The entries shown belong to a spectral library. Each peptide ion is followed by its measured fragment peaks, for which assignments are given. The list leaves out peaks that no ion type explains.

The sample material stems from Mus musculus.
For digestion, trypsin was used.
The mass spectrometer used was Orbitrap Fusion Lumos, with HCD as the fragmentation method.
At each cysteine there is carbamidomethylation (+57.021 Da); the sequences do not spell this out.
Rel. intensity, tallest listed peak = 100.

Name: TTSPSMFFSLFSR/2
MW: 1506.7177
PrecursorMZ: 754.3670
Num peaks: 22
120.080 14 imm. F
173.128 5 SL-CO internal
175.107 20 a2
185.091 79 b2-H2O
201.123 10 SL internal
203.102 18 b2
262.150 11 y2
272.123 45 b3-H2O
298.123 10 PSM-H2O internal
316.131 16 PSM internal
409.218 14 y3
522.302 11 y4
600.798 7 y10-H2O²⁺
609.335 46 y5
609.803 41 y10²⁺
644.315 22 y11-H2O²⁺
756.403 81 y6
903.473 100 y7
1034.514 50 y8
1121.545 52 y9
1218.601 75 y10
1305.635 38 y11
Estimated confidence: 0.99

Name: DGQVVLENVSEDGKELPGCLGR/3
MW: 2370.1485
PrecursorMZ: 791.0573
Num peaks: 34
173.055 17 b2
175.119 7 y1
186.087 6 GQ internal
186.124 5 GK internal
244.093 5 EN internal
283.104 18 b3-H2O
301.114 88 b3
357.177 6 LEN internal
372.187 9 a4
382.173 6 b4-H2O
400.184 36 b4
456.247 6 VLEN internal
499.251 12 b5
562.278 5 y5
659.331 81 y6
709.343 15 y13²⁺
758.876 6 y14²⁺
772.414 20 y7
815.898 20 y15²⁺
816.400 23 y15²⁺ isotope
871.407 6 y16-H2O²⁺
871.907 10 y16-NH3²⁺
880.419 31 y16²⁺
901.457 20 y8
936.962 67 y17²⁺
937.463 91 b9-NH3
977.983 6 y18-NH3²⁺
986.495 61 y18²⁺
986.997 100 y18²⁺ isotope
1036.029 26 y19²⁺
1086.573 16 y10
1201.594 13 y11
1417.681 10 y13
1418.678 11 y13 isotope
Estimated confidence: 0.99